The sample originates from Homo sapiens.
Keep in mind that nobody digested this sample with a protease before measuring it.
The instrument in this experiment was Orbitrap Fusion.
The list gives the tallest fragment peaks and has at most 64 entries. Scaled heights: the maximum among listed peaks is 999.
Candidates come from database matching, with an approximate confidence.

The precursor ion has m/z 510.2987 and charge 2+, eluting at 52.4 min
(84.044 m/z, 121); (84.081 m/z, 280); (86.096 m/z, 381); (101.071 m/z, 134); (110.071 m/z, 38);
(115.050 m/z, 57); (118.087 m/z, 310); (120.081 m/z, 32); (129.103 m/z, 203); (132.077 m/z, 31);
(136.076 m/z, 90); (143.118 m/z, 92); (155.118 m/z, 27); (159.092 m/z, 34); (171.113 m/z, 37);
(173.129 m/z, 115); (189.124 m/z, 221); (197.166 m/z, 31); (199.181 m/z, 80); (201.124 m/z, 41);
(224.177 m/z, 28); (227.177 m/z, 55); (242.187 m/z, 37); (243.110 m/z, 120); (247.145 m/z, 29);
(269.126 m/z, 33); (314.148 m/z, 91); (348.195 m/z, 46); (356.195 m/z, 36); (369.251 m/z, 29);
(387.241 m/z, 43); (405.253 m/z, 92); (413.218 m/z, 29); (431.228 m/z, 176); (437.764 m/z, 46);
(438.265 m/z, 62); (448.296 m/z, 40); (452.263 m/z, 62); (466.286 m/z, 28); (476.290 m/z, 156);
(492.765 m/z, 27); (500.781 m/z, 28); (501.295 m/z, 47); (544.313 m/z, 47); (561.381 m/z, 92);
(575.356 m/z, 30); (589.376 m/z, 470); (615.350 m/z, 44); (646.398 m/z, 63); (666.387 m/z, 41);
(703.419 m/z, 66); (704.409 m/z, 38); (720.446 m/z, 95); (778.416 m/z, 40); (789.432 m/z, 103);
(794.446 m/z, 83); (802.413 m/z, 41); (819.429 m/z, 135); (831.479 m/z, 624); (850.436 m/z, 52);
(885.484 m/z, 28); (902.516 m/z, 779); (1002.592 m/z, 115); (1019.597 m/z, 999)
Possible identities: {"KLYAIGGQAV": "near certain, 99%"}
Modified residues: none; Chemical formula: C47H78N12O13; Monoisotopic mass: 1018.5811 Da; Precursor mass error: +1.7 ppm; Explained intensity: 75%; Bonds covered: 8 of 9; Organism: Homo sapiens; Residues whose order the peaks leave open: K1-L2
Identified fragments: {"84.044": "Q-NH3 immonium", "84.081": "K-NH3 immonium", "86.096": "L/I immonium", "101.071": "Q immonium", "115.050": "int(GG)", "118.087": "y1", "136.076": "Y immonium", "171.113": "y2-H2O", "189.124": "y2", "224.177": "b2-H2O", "242.187": "b2", "243.110": "int(GGQ)", "314.148": "int(GGQA)", "348.195": "int(LYA)", "356.195": "y4-H2O", "387.241": "b3-H2O", "405.253": "b3", "431.228": "y5", "448.296": "a4", "476.290": "b4", "501.295": "parent-H2O^2", "544.313": "y6", "561.381": "a5", "589.376": "b5", "615.350": "y7", "646.398": "b6", "703.419": "b7", "778.416": "y8", "831.479": "b8", "885.484": "b9-NH3", "902.516": "b9", "1019.597": "parent"}